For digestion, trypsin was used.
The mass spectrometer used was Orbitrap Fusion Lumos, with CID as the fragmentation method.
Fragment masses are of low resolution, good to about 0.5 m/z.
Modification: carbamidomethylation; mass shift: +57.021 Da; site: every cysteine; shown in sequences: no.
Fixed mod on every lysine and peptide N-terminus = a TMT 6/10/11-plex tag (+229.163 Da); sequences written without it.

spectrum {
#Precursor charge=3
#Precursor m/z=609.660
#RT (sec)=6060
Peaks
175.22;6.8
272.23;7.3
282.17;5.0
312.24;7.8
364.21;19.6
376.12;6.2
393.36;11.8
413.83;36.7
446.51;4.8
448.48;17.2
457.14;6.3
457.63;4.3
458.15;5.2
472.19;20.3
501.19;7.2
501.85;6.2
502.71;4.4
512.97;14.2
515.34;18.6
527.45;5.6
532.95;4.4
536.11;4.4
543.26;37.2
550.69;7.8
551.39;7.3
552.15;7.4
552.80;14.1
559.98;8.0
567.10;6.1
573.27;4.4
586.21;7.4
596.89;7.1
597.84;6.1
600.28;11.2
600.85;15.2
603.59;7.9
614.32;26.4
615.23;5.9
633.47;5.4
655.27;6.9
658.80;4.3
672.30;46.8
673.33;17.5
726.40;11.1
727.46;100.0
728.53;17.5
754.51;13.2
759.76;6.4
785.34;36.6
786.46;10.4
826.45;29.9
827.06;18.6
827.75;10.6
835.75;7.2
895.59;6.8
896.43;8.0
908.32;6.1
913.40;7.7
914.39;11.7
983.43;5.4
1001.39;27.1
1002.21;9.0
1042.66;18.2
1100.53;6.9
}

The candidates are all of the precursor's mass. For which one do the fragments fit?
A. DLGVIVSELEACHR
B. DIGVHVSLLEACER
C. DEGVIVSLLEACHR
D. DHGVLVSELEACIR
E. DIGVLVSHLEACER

A (DLGVIVSELEACHR).

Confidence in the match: 99%
Ion assignments: b5 = 727.46, y5 = 672.30, y4 = 543.26, b6^2 = 413.83, y6 = 785.34, b6 = 826.45, y8 = 1001.39, b4 = 614.32, y3 = 472.19, b5^2 = 364.21, b13^2 = 827.06, b3 = 515.34, b8 = 1042.66, y5 iso1 = 673.33, b5 iso1 = 728.53, b7-18^2 = 448.48, b8-18^2 = 512.97, y6^2 = 393.36, y7 = 914.39, y6 iso1 = 786.46, y8 iso1 = 1002.21, y7-18 = 896.43, y9^2 = 550.69, y2 = 312.24, b7 = 913.40, y4^2 = 272.23, y8^2 = 501.19, y9 = 1100.53, y5-17 = 655.27, y1 = 175.22, b7-18 = 895.59, b4 iso1 = 615.23, y8-18 = 983.43